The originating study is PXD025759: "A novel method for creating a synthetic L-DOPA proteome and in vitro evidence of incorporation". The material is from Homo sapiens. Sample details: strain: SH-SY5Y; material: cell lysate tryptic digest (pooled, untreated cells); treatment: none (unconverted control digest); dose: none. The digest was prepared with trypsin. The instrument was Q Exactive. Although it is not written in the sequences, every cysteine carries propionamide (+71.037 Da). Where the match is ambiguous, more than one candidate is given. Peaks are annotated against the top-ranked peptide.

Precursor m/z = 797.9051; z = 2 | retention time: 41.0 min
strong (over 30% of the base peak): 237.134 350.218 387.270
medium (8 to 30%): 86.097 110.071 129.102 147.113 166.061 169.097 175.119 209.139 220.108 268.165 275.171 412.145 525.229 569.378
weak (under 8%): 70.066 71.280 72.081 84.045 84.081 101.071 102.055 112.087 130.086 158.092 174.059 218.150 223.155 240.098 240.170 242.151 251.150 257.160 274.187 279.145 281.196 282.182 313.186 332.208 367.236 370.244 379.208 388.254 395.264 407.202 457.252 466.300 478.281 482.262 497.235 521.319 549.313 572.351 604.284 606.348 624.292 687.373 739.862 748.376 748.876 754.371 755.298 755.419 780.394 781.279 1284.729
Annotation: 147.11 -> y1 +K | 218.15 -> y2 +A | 275.17 -> y3 +G | 388.25 -> y4 +I | 687.37 -> y7 +GNQ | 748.38 -> y14++ | 237.13 -> b2 +VH | 350.22 -> b3 +I | 478.28 -> b4 +Q | 549.31 -> b5 +A | 604.28 -> b11++ | 129.10 -> y1-H2O | 130.09 -> y1-NH3 | 257.16 -> y3-H2O | 370.24 -> y4-H2O | 739.86 -> y14-NH3++ | 332.21 -> b3-H2O | 209.14 -> a2 | 521.32 -> a5 | 223.16 -> internal HI-CO | 242.15 -> internal IQ | 251.15 -> internal HI | 313.19 -> internal IQA | 379.21 -> internal HIQ | 72.08 -> imm(V) | 84.05 -> imm(Q-NH3) | 84.08 -> imm(K-NH3) | 86.10 -> imm(L/I) | 101.07 -> imm(Q) | 110.07 -> imm(H)
Rank 1: VHIQAGQCGNQIGAK
Confidence: 45%
Close rivals: VHLQAGQCGNQIGAK (45%)
These differ only by I and L, which have the same mass.